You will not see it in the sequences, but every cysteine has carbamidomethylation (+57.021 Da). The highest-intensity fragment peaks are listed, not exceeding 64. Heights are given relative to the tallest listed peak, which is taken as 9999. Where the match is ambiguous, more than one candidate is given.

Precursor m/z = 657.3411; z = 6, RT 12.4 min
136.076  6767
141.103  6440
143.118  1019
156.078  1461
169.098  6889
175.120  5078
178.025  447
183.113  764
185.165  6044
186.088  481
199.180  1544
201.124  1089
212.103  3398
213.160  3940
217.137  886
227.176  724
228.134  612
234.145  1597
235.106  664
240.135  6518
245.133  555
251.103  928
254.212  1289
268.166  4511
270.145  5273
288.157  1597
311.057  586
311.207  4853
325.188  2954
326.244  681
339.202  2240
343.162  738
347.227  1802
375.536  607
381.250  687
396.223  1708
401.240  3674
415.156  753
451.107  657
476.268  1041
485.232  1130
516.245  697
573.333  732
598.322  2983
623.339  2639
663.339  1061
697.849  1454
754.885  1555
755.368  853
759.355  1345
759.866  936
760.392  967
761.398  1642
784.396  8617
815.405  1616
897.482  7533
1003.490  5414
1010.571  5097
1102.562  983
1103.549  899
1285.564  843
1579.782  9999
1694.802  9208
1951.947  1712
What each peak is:
mz,ion
136.076,imm. Y
175.120,y1
185.165,a2
213.160,b2
325.188,internal-LPN
326.244,b3
343.162,internal-LND
396.223,internal-PNLA
697.849,y10++
1579.782,y12
1694.802,y13
1951.947,y16
Suggested sequence: LVIVSFTDYVLPNLALNDGSLDANYFQHRPYLDR
Conf.: 90%
Modified residues: none; Molecular formula: C181H272N46O53; Calculated mass: 3938.0003 Da; Error: +0.7 ppm; Intensity explained: 31%; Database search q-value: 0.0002; Precursor neutral mass: 3938.003 Da

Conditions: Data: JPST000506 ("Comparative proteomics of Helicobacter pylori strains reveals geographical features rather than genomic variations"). The protease used was trypsin.